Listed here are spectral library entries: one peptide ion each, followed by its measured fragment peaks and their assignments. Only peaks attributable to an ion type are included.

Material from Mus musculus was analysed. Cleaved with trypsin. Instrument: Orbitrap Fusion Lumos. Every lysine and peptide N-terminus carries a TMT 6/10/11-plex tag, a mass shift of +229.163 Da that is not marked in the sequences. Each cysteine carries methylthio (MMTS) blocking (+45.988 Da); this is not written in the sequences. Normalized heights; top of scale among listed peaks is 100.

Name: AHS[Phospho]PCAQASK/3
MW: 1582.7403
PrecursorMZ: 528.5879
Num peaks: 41
101.071 4 imm Q
200.103 4 int(AQ)
219.062 9 int(PC-CO)
219.637 3 b2++
230.170 18 cleaved tag
232.157 4 y2++
247.057 4 int(PC)
254.147 14 b3-H3PO4++
273.212 3 a1
301.207 10 b1
302.674 25 b4-H3PO4++
303.136 11 b3++
318.094 3 int(PCA)
322.700 11 y4-H2O++
351.662 3 b4++
376.276 29 y1
377.172 31 b5-H3PO4++
410.271 5 a2
412.691 21 b6-H3PO4++
426.161 28 b5++
438.266 16 b2
461.679 11 b6++
463.308 84 y2
476.720 29 b7-H3PO4++
490.253 18 y7++
495.928 10 p-H3PO4+++
507.288 70 b3-H3PO4
512.239 5 b8-H3PO4++
516.334 4 y3-H2O
525.709 9 b7++
534.345 100 y3
644.392 6 y4-H2O
645.377 27 y4-NH3
662.404 42 y4
716.414 5 y5-NH3
733.440 30 y5
753.337 5 b5-H3PO4
824.374 12 b6-H3PO4
865.411 6 y6-NH3
882.437 7 y6
922.351 5 b6
Est. probability: 0.99

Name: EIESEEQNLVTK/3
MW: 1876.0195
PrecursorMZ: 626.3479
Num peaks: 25
101.071 3 imm Q
102.055 11 imm E
230.170 22 cleaved tag
240.097 9 int(EQ-H2O)
243.109 6 int(QN)
258.108 4 int(EQ)
359.213 6 b1
376.276 33 y1
472.297 10 b2
477.323 100 y2
576.392 66 y3
601.339 29 b3
670.361 8 b4-H2O
688.371 18 b4
689.476 14 y4
789.418 7 a5
799.403 7 b5-H2O
803.518 8 y5
817.413 54 b5
918.461 5 a6
928.445 4 b6-H2O
946.455 35 b6
1074.514 18 b7
1171.530 4 b8-NH3
1188.556 13 b8
Est. probability: 0.99

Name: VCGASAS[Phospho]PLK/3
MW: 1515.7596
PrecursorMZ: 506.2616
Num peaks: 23
230.170 23 cleaved tag
293.710 20 y3++
301.244 8 a1
328.221 17 y4-H3PO4++
329.239 15 b1
363.739 15 y5-H3PO4++
376.276 100 y1
473.602 10 p-H3PO4+++
478.236 9 b2
489.360 100 y2
535.257 44 b3
578.299 33 a4
586.413 21 y3
606.294 80 b4
655.434 6 y4-H3PO4
665.331 14 a5
675.315 10 b5-H2O
693.326 53 b5
726.471 13 y5-H3PO4
746.354 3 b6-H2O
764.363 7 b6
813.503 3 y6-H3PO4
833.384 19 b7-H3PO4
Est. probability: 0.99

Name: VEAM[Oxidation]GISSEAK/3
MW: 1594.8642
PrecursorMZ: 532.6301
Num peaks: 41
102.055 3 imm E
147.076 3 int(SS-CO)
157.061 3 int(SS-H2O)
175.071 3 int(SS)
189.087 4 int(SE-CO)
199.071 3 int(SE-H2O)
201.123 3 int(IS)
217.082 5 int(SE)
224.160 2 y2++
230.170 20 cleaved tag
240.134 3 int(GIS-H2O)
258.145 4 int(GIS)
279.676 3 y3-H2O++
301.243 4 a1
329.239 6 b1
376.276 47 y1
430.287 2 a2
447.313 84 y2
458.281 16 b2
501.324 4 a3
511.308 4 b3-H2O
529.318 56 b3
558.345 7 y3-H2O
576.355 29 y3
612.355 13 b4-CH4SO
645.376 3 y4-H2O
663.387 34 y4
669.377 28 b5-CH4SO
676.354 44 b4
705.380 3 a5
732.409 7 y5-H2O
733.375 100 b5
750.419 84 y5
782.460 7 b6-CH4SO
818.464 8 a6
846.459 14 b6
869.492 3 b7-CH4SO
915.479 2 b7-H2O
920.523 2 y7
933.490 5 b7
1002.513 2 b8-H2O
Est. probability: 0.99

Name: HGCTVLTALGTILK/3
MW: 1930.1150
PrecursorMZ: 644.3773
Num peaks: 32
187.144 5 int(LT-CO)
197.128 4 int(LT-H2O)
215.139 3 int(LT)
230.170 16 cleaved tag
337.646 9 b4++
339.238 3 a1
367.230 5 b1
371.755 5 y5-H2O++
376.275 52 y1
387.181 7 b5++
424.250 12 b2
443.723 11 b6++
485.241 98 b7-H2O++
489.359 100 y2
494.246 12 b7++
520.760 26 b8-H2O++
529.765 10 b8++
602.443 21 y3
703.491 18 y4
742.501 19 y5-H2O
760.512 55 y5
773.353 6 b5
855.585 7 y6-H2O
873.596 9 y6
886.437 11 b6
926.622 5 y7-H2O
944.633 4 y7
969.474 10 b7-H2O
1027.668 4 y8-H2O
1040.511 8 b8-H2O
1045.681 3 y8
1058.522 4 b8
Est. probability: 0.99